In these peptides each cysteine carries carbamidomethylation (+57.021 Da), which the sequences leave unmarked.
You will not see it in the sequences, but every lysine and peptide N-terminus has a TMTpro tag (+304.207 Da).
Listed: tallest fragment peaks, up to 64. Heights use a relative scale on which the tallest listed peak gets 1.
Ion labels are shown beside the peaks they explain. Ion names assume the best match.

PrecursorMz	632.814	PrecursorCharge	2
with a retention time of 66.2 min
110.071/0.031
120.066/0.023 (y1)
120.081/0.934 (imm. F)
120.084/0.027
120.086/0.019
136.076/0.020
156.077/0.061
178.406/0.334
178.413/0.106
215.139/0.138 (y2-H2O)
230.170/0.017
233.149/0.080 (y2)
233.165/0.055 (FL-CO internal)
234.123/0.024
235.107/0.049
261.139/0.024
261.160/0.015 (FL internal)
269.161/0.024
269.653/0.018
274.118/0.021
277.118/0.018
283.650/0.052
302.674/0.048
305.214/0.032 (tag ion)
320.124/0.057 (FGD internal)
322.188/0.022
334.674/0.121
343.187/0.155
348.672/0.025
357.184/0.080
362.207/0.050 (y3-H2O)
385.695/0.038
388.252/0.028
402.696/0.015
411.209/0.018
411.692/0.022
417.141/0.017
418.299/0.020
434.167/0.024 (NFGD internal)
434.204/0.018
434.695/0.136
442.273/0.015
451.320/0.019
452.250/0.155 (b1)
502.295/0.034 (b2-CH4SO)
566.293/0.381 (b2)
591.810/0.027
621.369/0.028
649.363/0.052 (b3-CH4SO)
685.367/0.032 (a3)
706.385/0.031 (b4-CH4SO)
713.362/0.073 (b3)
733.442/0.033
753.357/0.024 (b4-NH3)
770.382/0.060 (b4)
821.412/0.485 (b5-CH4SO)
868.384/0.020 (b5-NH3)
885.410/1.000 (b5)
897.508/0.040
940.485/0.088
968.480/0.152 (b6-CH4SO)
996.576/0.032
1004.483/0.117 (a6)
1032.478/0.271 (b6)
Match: M(+15.99)NFGDFLT
Estimated probability: 99%
Modified residues: oxidation on M1; Elemental formula: C51[13C]7H86N10[15N]2O17S; Bonds covered: 7 of 7; Source protein: Centrin-2 (CETN2, P41208); Location: 84-91; Species: Homo sapiens

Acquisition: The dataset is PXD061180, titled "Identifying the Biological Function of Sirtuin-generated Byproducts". The sample derives from Homo sapiens. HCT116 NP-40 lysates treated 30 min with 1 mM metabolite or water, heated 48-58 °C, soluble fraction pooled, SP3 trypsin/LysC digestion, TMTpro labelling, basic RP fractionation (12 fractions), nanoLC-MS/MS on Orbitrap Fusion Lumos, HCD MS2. Proteins were digested with trypsin. For these measurements the instrument was Orbitrap Fusion Lumos and fragmentation was done by HCD.